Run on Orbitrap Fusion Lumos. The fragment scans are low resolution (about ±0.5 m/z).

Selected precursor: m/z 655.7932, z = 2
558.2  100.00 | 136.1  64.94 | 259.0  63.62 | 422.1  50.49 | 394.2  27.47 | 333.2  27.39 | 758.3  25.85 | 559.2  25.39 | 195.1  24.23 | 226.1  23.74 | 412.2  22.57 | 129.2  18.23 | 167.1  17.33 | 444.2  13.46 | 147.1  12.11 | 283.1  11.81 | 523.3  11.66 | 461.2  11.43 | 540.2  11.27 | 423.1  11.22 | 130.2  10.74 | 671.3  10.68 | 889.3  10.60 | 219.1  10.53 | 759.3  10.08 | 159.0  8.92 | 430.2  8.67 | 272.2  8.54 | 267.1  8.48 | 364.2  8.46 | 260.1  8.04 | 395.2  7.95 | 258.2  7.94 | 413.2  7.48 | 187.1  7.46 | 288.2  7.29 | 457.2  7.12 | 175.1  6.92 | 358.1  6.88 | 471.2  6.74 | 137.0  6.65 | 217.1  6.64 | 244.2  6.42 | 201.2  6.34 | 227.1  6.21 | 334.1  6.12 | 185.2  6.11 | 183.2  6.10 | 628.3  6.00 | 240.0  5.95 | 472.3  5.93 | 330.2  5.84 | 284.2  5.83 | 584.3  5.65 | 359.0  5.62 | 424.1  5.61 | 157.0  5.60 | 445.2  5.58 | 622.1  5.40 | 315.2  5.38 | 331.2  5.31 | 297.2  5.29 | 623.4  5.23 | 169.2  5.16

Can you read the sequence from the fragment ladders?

The uncharged mass of the precursor at m/z 655.7932 (2+) is 1309.572 Da.

For the y series, read from the C-terminus and start from water plus a proton (19.018):
y1 147.1: +128.1 = K/Q
y? 333.2: +186.1 = possibly W, or A + D, or E + G, or S + V (order not shown)
y? 461.2: +128.0 = K/Q
y? 558.2: +97.0 = P
y? 671.3: +113.1 = L/I
y? 758.3: +87.0 = S
y? 889.3: +131.0 = M
Remaining mass between the last y ion and MH+: 421.3 = a stretch of undetermined residues

The b-ion series, read from the N-terminus, with a start of 1.007 (one proton):
b2 259.0: +258.0 = tentatively E + E
b3 422.1: +163.1 = Y

From these steps alone: <258.0>YMSLP(K/Q)<186.1>(K/Q). Each L may be isoleucine.

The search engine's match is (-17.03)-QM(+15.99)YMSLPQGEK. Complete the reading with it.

The gap of 258.0 is (-17.03)-QM(+15.99), calculated 258.067.
The gap of 186.1 is GE, calculated 186.064.
Whole peptide: calculated 1309.568 Da, measured 1309.572.

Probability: 0.98
Ion assignments: immonium Y = 136.1, y(1) = 147.1, b(2) = 259.0, y(3)-H2O = 315.2, y(3) = 333.2, a(3) = 394.2, b(3) = 422.1, b(3) isotope = 423.1, y(4)-NH3 = 444.2, y(4) = 461.2, y(5)-H2O = 540.2, y(5) = 558.2, y(5) isotope = 559.2, b(5)-H2O = 622.1, y(6) = 671.3, y(7) = 758.3, y(7) isotope = 759.3, y(8) = 889.3